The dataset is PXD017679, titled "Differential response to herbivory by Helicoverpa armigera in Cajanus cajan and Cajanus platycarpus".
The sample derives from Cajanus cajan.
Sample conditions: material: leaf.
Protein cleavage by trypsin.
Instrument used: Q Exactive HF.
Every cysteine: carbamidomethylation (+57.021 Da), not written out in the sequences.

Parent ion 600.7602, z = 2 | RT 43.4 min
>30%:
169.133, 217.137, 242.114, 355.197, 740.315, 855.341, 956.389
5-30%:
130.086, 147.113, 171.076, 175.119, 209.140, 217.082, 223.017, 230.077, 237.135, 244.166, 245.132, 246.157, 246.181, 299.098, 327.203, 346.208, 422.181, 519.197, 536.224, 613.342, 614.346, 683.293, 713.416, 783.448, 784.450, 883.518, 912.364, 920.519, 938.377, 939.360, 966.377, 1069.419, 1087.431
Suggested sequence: IMTDGFNSCR
Confidence in the match: very strong, 99%
Close rivals: -
PTMs: only the fixed ones
Elemental formula: C48H77N15O17S2
Calculated mass: 1199.5063 Da
Error: -0.4 ppm
Intensity explained: 52%
Cleavages seen: 8 of 9
Protein: Alanine aminotransferase 2 (KK1_012566, A0A151TGW4)
Protein positions: 369-378
Residues whose order the peaks leave open: S8-C9
Peak annotations: 175.119 is y1 | 217.082 is int. TD | 217.137 is a2 | 245.132 is b2 | 422.181 is y3 | 519.197 is y4-NH3 | 536.224 is y4 | 683.293 is y5 | 740.315 is y6 | 855.341 is y7 | 938.377 is y8-H2O | 939.360 is y8-NH3 | 956.389 is y8 | 1069.419 is y9-H2O | 1087.431 is y9